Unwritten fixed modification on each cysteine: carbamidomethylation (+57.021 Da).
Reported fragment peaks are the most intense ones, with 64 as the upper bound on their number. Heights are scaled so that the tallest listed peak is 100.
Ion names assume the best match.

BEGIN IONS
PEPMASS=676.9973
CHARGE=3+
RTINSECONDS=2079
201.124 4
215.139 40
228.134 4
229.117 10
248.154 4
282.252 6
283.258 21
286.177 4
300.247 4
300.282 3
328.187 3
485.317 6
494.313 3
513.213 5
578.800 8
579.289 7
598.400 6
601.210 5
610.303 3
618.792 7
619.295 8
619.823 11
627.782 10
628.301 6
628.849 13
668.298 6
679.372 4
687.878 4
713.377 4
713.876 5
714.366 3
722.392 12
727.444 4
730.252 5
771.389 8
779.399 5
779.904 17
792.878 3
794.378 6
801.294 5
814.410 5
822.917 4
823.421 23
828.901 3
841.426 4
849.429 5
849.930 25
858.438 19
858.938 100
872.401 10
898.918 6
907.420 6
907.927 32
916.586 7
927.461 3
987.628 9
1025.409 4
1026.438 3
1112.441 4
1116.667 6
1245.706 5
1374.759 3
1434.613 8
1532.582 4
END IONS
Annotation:
y16-H3PO4++ 858.938
b2 215.139
y16++ 907.927
y15-H3PO4++ 823.421
y2 283.258
y14-H3PO4++ 779.904
y13-H3PO4++ 722.392
y15++ 872.401
y9 987.628
y13++ 771.389
y8 916.586
y4 485.317
y5 598.400
y16-H2O++ 898.918
y10 1116.667
y11 1245.706
internal LS 201.124
y12++ 687.878
y12-NH3++ 679.372
y6 727.444
b3 286.177
internal DK[Label:2H(4)] 248.154
y14++ 828.901
y9++ 494.313
y12 1374.759
Likeliest peptide: TIASDS[Phospho]EEEAGK[Label:2H(4)]ELSDK[Label:2H(4)]K[Label:2H(4)] (prob. 0.99)
Mods: phosphorylation on S6, a SILAC label on K12, a SILAC label on K17 and a SILAC label on K18 | Mass error: +0.6 ppm | Bond coverage: 13 of 17 | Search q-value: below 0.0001 | Precursor neutral mass: 2027.970 Da | Residues the ladder does not order: T1-I2, G11-K12, S15-D16

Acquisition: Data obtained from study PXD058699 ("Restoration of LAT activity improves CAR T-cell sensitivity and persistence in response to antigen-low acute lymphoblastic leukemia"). The biological source of the sample is Homo sapiens. Experimental condition: strain: Jurkat (CD22BBz CAR clone) co-incubated with NALM6; material: cells; time: 15 min co-incubation; extract: phosphopeptides (TiO2 and Fe-NTA enrichment); fraction: high pH fraction 5. Peptides were generated by digestion with trypsin. The fragmentation method was HCD, and the measurements were made on Q Exactive HF-X.